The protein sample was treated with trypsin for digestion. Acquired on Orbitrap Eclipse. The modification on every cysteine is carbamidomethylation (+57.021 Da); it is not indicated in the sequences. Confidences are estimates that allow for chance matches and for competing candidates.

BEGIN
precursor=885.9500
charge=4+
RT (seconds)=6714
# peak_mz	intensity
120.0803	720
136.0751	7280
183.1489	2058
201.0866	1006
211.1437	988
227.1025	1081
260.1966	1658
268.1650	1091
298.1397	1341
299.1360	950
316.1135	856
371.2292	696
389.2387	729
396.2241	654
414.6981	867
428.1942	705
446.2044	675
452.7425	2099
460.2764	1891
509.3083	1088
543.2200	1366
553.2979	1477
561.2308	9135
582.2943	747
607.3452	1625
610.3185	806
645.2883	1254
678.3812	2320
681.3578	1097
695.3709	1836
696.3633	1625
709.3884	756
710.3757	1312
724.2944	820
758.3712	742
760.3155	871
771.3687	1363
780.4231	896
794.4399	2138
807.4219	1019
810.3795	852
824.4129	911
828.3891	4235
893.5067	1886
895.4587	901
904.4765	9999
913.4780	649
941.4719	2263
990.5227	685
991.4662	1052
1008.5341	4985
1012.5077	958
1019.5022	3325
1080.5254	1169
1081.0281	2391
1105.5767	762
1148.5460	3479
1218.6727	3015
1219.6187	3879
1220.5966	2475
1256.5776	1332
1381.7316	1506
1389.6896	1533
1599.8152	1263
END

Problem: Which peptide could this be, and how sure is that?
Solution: {"IAGGPLGEVVDPLYPGGSFDPLGLAEDPEAFAELK": "99%"}

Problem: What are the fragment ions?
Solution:
m/z 904.4765: y8
m/z 561.2308: internal PGGSFD
m/z 136.0751: Imm-Y
m/z 1008.5341: b11
m/z 1148.5460: y10
m/z 1019.5022: y9
m/z 1218.6727: b13
m/z 1081.0281: y21++ isotope
m/z 678.3812: y6
m/z 794.4399: b9
m/z 452.7425: y8++
m/z 183.1489: internal PL-CO
m/z 460.2764: y4
m/z 893.5067: b10
m/z 695.3709: b8
m/z 260.1966: y2
m/z 607.3452: y5
m/z 1389.6896: y13
m/z 1381.7316: b14
m/z 298.1397: internal PEA
m/z 1599.8152: y15
m/z 645.2883: internal PEAFAE
m/z 1080.5254: y21++
m/z 268.1650: internal GPL
m/z 509.3083: b6
m/z 227.1025: internal PE
m/z 807.4219: y7
m/z 201.0866: internal AE
m/z 211.1437: internal PL
m/z 299.1360: internal PGGS
m/z 316.1135: internal AED
m/z 389.2387: y3
m/z 120.0803: Imm-F
m/z 371.2292: y3-H2O
m/z 990.5227: b11-H2O
m/z 446.2044: internal PGGSF
m/z 396.2241: b5